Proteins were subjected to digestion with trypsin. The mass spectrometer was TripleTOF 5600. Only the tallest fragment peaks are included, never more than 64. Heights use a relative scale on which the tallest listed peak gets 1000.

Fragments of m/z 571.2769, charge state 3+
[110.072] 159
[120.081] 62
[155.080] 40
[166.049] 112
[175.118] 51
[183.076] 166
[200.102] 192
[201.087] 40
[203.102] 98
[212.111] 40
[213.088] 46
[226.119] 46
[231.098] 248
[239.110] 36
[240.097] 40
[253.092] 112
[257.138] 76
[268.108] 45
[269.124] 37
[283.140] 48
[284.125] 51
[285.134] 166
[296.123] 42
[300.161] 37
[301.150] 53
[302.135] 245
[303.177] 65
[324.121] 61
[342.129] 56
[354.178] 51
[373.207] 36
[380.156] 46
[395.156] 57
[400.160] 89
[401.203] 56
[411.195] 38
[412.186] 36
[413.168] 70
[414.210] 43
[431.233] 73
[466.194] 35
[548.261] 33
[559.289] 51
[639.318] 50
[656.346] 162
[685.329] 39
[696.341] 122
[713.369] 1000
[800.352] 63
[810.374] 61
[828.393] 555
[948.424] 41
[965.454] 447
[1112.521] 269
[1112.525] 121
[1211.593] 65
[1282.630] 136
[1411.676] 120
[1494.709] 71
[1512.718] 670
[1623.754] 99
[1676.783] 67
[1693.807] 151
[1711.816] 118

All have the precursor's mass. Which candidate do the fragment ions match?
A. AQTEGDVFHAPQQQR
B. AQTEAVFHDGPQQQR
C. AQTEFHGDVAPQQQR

B

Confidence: 99%
Assigned peaks: 175.12 -> y1, 303.18 -> y2, 431.23 -> y3, 559.29 -> y4, 656.35 -> y5, 713.37 -> y6, 828.39 -> y7, 965.45 -> y8, 1112.53 -> y9, 1211.59 -> y10, 1282.63 -> y11, 1411.68 -> y12, 1512.72 -> y13, 200.10 -> b2, 301.15 -> b3, 414.21 -> y3-NH3, 639.32 -> y5-NH3, 696.34 -> y6-NH3, 810.37 -> y7-H2O, 948.42 -> y8-NH3, 1494.71 -> y13-H2O, 1623.75 -> y14-NH3, 183.08 -> b2-NH3, 283.14 -> b3-H2O, 284.13 -> b3-NH3, 412.19 -> b4-H2O, 413.17 -> b4-NH3, 1711.82 -> prec, 155.08 -> GP internal, 201.09 -> EA internal, 203.10 -> TE-CO internal, 213.09 -> TE-H2O internal, 226.12 -> PQ internal, 231.10 -> TE internal, 253.09 -> HD internal, 257.14 -> FH-CO internal, 285.13 -> FH internal, 302.14 -> TEA internal, 354.18 -> PQQ internal, 400.16 -> FHD internal, 401.20 -> TEAV internal, 411.20 -> GPQQ internal, 110.07 -> imm H, 120.08 -> imm F